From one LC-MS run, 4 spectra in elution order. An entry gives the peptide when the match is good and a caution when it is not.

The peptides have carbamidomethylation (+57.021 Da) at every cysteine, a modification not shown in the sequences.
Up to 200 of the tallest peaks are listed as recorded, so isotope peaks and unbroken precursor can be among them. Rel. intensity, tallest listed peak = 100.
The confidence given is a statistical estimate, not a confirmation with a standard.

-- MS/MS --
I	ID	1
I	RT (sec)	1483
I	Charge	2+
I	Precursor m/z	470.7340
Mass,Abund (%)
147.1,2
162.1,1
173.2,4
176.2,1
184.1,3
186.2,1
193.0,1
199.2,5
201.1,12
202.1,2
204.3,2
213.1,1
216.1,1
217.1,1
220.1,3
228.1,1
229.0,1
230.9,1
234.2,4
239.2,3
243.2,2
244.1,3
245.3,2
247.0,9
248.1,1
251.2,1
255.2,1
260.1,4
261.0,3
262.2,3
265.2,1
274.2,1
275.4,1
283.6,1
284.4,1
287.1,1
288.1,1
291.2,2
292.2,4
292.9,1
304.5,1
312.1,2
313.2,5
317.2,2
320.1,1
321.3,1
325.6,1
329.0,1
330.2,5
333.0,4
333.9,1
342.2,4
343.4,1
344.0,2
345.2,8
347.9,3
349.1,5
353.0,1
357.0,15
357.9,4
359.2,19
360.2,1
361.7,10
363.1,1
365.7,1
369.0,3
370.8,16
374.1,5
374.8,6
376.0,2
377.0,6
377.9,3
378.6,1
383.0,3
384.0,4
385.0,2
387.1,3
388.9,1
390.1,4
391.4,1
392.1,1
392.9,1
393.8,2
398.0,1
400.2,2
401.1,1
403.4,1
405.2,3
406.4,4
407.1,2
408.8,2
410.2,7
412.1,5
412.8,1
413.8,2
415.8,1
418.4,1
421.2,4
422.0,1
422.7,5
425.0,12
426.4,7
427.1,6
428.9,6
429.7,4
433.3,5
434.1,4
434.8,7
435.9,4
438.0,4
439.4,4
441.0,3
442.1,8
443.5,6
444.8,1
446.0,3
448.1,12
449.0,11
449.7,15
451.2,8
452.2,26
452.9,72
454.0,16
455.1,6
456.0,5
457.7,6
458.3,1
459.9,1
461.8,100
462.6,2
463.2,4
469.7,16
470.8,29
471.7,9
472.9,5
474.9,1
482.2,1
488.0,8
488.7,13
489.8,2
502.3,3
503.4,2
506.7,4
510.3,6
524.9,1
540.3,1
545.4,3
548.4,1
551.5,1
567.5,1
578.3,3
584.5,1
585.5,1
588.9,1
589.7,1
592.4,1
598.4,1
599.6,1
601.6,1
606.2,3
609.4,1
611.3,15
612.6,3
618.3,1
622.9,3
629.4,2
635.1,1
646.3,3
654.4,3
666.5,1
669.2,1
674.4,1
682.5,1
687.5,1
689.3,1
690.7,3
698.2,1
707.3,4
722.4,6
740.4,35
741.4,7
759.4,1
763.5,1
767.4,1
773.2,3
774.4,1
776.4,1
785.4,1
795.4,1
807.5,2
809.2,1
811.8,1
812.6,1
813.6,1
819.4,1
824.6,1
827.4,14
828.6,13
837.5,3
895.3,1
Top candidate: LSETFESK
Conf.: high
Not ruled out: none
Modifications: none
Error: -1.6 ppm
Cleavages seen: 7 of 7
Organism: Acanthamoeba castellanii
Peak assignments: 147.1 -> y1; 173.2 -> a2; 201.1 -> b2; 234.2 -> y2; 330.2 -> b3; 370.8 -> y6++; 461.8 -> precursor-H2O++; 510.3 -> y4; 578.3 -> b5; 611.3 -> y5; 707.3 -> b6; 740.4 -> y6; 741.4 -> y6 M+1; 827.4 -> y7

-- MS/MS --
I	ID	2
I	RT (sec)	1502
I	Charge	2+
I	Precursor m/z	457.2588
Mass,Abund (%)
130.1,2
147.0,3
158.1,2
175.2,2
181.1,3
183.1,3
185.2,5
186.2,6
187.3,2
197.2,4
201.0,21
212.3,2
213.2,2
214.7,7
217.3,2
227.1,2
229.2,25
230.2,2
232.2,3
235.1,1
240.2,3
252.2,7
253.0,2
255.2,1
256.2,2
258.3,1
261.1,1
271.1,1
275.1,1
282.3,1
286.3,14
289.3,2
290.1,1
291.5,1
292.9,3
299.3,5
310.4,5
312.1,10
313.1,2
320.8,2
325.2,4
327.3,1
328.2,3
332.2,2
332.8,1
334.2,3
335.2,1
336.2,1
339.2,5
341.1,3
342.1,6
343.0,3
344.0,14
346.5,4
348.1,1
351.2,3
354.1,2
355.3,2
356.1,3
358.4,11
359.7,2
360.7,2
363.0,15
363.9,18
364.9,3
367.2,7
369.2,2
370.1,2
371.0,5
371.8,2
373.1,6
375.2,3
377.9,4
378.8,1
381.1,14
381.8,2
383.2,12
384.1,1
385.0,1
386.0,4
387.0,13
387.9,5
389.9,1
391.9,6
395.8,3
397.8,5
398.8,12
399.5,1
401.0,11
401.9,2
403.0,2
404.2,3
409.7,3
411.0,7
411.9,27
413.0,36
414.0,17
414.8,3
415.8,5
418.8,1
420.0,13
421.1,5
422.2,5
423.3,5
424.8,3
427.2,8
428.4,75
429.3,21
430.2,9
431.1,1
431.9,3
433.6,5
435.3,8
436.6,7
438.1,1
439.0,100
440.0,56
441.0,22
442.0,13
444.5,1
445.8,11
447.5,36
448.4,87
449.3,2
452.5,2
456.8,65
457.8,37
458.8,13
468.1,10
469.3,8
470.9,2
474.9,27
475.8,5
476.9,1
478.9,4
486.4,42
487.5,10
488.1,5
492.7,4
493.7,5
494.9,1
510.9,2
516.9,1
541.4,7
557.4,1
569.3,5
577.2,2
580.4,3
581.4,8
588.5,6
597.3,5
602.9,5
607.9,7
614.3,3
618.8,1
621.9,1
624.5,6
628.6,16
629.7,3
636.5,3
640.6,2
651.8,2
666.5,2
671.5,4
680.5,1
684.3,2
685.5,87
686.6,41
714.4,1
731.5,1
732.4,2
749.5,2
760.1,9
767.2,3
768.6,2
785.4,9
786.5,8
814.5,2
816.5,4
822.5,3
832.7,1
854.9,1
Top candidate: VEGSIPVGR
Conf.: low
Not ruled out: none
Peak assignments: 175.2 -> y1; 229.2 -> b2; 232.2 -> y2; 286.3 -> b3; 428.4 -> y4; 429.3 -> y4 M+1; 448.4 -> precursor-H2O++; 486.4 -> b5; 487.5 -> b5 M+1; 541.4 -> y5; 628.6 -> y6; 629.7 -> y6 M+1; 685.5 -> y7; 686.6 -> y7 M+1

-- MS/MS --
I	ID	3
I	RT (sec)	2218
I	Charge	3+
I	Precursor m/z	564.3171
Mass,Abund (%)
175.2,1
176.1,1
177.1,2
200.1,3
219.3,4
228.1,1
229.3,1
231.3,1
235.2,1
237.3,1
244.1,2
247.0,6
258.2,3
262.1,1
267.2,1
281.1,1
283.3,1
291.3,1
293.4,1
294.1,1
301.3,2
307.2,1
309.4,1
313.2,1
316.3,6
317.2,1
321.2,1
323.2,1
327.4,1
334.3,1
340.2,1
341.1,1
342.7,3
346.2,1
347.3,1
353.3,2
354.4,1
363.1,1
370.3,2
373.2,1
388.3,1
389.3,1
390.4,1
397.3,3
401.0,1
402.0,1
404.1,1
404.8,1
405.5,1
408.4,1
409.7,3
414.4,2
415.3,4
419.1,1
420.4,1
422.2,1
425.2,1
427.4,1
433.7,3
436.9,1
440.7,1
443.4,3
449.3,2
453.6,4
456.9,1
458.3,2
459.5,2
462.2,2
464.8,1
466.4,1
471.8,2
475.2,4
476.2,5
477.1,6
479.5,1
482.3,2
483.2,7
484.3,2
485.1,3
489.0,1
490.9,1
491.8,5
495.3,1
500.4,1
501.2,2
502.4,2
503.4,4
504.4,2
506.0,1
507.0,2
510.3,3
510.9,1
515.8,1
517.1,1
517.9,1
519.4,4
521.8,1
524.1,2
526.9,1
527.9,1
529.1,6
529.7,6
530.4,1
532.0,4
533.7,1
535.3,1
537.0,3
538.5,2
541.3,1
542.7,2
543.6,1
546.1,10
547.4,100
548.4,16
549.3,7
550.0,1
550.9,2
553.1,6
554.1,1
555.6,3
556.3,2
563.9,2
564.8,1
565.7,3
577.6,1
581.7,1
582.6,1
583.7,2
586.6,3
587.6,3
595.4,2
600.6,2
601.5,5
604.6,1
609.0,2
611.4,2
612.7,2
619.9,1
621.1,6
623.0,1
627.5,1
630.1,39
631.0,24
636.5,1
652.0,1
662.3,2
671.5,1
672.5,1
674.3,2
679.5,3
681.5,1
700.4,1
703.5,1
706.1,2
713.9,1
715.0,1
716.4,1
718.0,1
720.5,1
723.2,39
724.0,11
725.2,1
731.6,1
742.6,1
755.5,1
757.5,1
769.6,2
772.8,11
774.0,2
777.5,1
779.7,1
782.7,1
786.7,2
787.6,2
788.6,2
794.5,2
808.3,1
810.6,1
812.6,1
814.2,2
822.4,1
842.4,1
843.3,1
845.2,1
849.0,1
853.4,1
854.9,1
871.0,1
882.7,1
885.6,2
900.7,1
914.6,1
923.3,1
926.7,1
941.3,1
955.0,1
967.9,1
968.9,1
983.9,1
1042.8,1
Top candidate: FVSVPHGASHAVITIR
Conf.: moderate
Not ruled out: none
Peak assignments: 247.0 -> b2; 510.3 -> b10++; 546.1 -> b11++; 630.1 -> y12++; 679.5 -> y13++; 723.2 -> y14++; 772.8 -> y15++

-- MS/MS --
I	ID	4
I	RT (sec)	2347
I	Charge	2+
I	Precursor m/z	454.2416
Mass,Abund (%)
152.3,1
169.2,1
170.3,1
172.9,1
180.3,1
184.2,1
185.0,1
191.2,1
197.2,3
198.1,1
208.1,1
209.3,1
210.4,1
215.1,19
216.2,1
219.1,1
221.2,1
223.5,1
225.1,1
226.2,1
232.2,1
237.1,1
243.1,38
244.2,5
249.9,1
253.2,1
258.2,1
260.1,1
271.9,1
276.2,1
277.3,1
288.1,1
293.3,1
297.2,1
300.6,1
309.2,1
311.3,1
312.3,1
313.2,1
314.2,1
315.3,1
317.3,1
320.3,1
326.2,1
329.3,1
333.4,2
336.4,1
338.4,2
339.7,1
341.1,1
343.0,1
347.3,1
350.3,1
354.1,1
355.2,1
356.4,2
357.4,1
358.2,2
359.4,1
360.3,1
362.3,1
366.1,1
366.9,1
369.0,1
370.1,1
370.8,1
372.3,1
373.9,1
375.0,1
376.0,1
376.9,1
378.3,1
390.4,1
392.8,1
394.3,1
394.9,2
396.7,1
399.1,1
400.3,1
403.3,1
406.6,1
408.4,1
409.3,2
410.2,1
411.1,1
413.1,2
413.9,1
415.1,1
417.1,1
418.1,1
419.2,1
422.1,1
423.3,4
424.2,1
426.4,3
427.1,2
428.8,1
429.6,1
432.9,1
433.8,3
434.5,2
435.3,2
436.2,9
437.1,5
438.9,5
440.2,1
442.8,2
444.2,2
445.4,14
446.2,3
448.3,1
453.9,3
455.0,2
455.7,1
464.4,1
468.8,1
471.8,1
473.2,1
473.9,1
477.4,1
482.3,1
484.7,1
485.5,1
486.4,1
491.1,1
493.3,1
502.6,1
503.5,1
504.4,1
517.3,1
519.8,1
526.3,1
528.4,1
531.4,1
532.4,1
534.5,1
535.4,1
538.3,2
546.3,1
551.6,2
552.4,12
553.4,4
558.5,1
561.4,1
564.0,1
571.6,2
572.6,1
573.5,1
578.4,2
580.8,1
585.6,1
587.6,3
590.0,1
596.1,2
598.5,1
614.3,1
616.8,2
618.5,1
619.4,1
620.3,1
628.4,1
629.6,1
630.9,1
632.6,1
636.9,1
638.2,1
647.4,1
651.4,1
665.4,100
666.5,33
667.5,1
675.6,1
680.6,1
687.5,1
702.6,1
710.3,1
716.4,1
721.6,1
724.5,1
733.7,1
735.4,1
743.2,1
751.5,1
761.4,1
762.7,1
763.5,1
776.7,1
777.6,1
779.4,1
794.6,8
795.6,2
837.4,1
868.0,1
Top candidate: LEIEFEK
Conf.: high
Not ruled out: none
Modifications: none
Error: -1.3 ppm
Cleavages seen: 4 of 6
Organism: Acanthamoeba castellanii
Peak assignments: 215.1 -> a2; 243.1 -> b2; 356.4 -> b3; 357.4 -> b3 M+1; 423.3 -> y3; 424.2 -> y3 M+1; 445.4 -> precursor-H2O++; 552.4 -> y4; 553.4 -> y4 M+1; 665.4 -> y5; 666.5 -> y5 M+1; 794.6 -> y6; 795.6 -> y6 M+1

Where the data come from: Species of origin: Acanthamoeba castellanii. The sample: strain: ATCC 30010; material: extracellular vesicles from culture supernatant; medium: PYG medium (proteose peptone yeast extract glucose); extract: exosome-like vesicle protein, trypsin digest, desalted. The proteins were cleaved with trypsin. MS instrument: LTQ Orbitrap | fragmentation: CID. Fragment tolerance: 0.5 m/z.